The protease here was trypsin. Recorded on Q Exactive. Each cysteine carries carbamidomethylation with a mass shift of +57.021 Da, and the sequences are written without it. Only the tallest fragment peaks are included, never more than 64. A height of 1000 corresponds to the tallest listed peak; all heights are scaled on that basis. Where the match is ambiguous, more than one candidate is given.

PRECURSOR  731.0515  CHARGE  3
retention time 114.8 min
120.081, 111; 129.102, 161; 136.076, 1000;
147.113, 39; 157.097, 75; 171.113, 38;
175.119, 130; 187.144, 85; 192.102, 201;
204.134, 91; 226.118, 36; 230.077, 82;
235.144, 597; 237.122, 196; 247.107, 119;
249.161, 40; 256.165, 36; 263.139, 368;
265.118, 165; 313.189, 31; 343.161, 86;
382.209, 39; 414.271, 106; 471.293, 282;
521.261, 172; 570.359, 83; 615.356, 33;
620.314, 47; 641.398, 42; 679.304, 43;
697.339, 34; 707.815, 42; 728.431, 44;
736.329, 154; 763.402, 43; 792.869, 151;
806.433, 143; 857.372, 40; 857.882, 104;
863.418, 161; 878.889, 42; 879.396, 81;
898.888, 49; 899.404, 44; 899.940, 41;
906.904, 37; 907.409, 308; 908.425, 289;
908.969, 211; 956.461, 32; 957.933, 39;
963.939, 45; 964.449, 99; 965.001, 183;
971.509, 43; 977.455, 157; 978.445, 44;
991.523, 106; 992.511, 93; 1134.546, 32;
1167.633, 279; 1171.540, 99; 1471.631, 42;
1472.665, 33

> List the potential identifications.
{"VYIGSFNDKPVNESAVGPIGK": "99%"}

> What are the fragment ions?
120.081 F immonium, 129.102 y1-H2O, 136.076 Y immonium, 147.113 y1, 157.097 int VG, 171.113 int IG, 204.134 y2, 230.077 int ND, 235.144 a2, 263.139 b2, 343.161 int VNE, 414.271 y4, 471.293 y5, 570.359 y6, 641.398 y7, 728.431 y8, 879.396 b8-NH3, 899.940 y18-NH3(2+), 965.001 y19(2+), 971.509 y10, 1167.633 y12
Another precursor seems to contribute: YTIGGDLGGGEGHNGWVSCVR/3 at m/z 731.00, with 175.119 y1, 265.118 b2, 620.314 y5, 863.418 y7, 977.455 y8, 1171.540 y10